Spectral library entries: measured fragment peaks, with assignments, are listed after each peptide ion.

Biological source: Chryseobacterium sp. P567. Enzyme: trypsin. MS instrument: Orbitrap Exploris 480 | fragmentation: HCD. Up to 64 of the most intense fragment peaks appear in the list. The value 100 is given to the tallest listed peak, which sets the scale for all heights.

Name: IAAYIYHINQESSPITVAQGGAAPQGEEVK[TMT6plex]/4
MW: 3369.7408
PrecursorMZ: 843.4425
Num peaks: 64
110.071 7 immonium H
115.087 20
136.076 13 immonium Y
157.134 29 a2
169.097 7 int. AP
183.149 30 int. PI-CO
185.092 8 int. SP
185.128 40 b2
186.087 14 int. QG
198.124 11 int. PQ-CO
202.078 18
211.144 19 int. PI
226.119 41 int. PQ
230.170 15 whole tag
243.109 7 int. NQ
256.166 17 b3
257.124 7 int. AQG
269.125 6
283.140 13 int. PQG
294.181 18 y3-NH3^2+
297.120 10
312.192 20 int. PIT
368.156 6
376.276 77 y1
377.219 11
391.235 7 a4
395.229 8
412.183 13 int. PQGE
419.230 11 b4
450.753 7 y6-H2O^2+
466.266 8
475.344 50 y2
499.773 17 y7-NH3^2+
508.285 62 y7^2+
541.225 8 int. PQGEE
543.804 8 y8^2+
604.387 42 y3
612.339 8
640.299 6
700.355 8
700.856 8
733.430 15 y4
736.374 7
790.450 76 y5
797.416 7 y28^4+
832.435 17 b7
868.449 6
901.484 12 y6-NH3
918.509 11 y6
945.519 13 b8
1015.562 100 y7
1059.563 7 b9
1086.599 13 y8
1187.621 8 b10
1271.682 9 y11
1316.665 8 b11
1317.669 8 b11 M+1
1399.708 8
1400.709 8
1418.714 6
1470.742 12
1471.742 13
1488.749 21
1489.752 23
Certainty: secure

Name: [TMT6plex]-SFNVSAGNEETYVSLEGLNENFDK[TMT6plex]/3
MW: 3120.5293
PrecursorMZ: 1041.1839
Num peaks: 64
110.071 9
136.076 100 immonium Y
173.128 13 int. SL-CO
201.123 13 int. SL
202.078 91
213.087 11
230.170 63 whole tag
237.123 12 int. TY-CO
244.093 18 int. NE
265.117 9 int. TY
324.119 9
332.161 11
342.129 10
376.275 90 y1
464.269 10 b2
491.302 39 y2
568.282 37
578.313 24 b3
624.291 10
633.304 8
638.370 26 y3
649.388 11 a4
665.315 8
665.811 22
674.323 14
674.819 21
675.424 11
677.381 78 b4
683.328 11
683.828 14
752.412 35 y4
756.352 9
764.413 58 b5
817.435 8 b6-H2O
835.448 50 b6
871.469 10
881.456 24 y5
892.472 34 b7
905.468 8
928.500 8
942.510 18
978.471 14 y6-NH3
995.498 52 y6
1006.515 30 b8
1035.559 8
1108.576 12 y7
1135.558 23 b9
1148.587 9 y8-NH3
1165.604 54 y8
1214.681 17
1264.604 20 b10
1265.605 21 b10 M+1
1277.627 8 y9-NH3
1294.643 19 y9
1295.652 25 y9 M+1
1347.637 19 b11-H2O
1348.639 27 b11-H2O M+1
1365.645 21 b11
1366.652 23 b11 M+1
1494.766 12 y11
1495.766 20 y11 M+1
1528.702 9 b12
1529.716 15 b12 M+1
1628.778 8
Certainty: secure